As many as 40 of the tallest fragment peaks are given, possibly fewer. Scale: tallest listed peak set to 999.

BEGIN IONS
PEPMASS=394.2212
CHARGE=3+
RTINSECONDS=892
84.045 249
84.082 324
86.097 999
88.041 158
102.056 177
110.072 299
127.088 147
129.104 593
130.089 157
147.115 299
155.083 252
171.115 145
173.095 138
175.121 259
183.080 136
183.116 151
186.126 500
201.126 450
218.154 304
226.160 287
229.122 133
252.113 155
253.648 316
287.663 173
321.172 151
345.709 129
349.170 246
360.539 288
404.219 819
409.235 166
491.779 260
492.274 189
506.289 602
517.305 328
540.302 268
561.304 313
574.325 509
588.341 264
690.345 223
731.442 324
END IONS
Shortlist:
- TPGGHPKPPHR (confident, 99%)
Mods: none
Chemical formula: C52H81N19O13
Monoisotopic mass: 1179.6261 Da
Bonds covered: 6 of 10
Source protein: Splicing factor, proline- and glutamine-rich (SFPQ, P23246)
Neutral mass: 1179.642 Da
Stretches of unproven order: G3-H5, P6-K7, P9-H10
Labelled peaks: 84.082 [K-NH3 immonium], 110.072 [H immonium], 171.115 [a2], 175.121 [y1], 252.113 [int(GGH)], 253.648 [y4²⁺], 360.539 [y10³⁺], 409.235 [y3], 491.779 [y9²⁺], 506.289 [y4], 540.302 [y10²⁺], 731.442 [y6]

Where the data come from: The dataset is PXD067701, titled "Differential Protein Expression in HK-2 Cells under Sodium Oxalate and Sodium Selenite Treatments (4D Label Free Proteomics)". Sample species: Homo sapiens. Experimental condition: strain: HK-2; material: cells. Cleaved with trypsin. Acquisition: HCD on Q Exactive.